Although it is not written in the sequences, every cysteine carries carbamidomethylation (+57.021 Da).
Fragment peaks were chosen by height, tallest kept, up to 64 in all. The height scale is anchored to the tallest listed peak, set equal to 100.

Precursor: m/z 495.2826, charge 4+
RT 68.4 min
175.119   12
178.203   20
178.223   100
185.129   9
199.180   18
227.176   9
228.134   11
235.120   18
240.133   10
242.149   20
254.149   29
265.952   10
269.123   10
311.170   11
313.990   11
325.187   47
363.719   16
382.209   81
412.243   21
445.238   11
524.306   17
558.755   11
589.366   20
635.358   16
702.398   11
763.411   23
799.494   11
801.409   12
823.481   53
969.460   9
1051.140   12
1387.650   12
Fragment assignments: 175.119 is y1 +R, 589.366 is y5, 363.719 is y6 2+ +H, 823.481 is y7 +P, 412.243 is y7 2+, 445.238 is b3 +K(+114.04)TT, 801.409 is b6 +IEN
Peptide: K(+114.04)TTIENIQLPHTLLSR (fairly high, 90%)
Mods: a diglycine remnant of ubiquitin on K1; Elemental formula: C86H148N26O27; Calculated monoisotopic mass: 1977.1007 Da; Matched intensity: 21%; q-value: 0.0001; Source protein: DNA replication licensing factor MCM4 (MCM4, P33991); Precursor neutral mass: 1977.101 Da

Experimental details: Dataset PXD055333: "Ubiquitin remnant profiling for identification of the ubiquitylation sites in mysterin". Species of origin: Homo sapiens. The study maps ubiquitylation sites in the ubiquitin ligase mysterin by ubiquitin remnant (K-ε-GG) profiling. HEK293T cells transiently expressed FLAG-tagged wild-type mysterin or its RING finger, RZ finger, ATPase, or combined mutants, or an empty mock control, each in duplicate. Proteolytic enzyme: trypsin. Spectra from Orbitrap Fusion Lumos, fragmentation method HCD.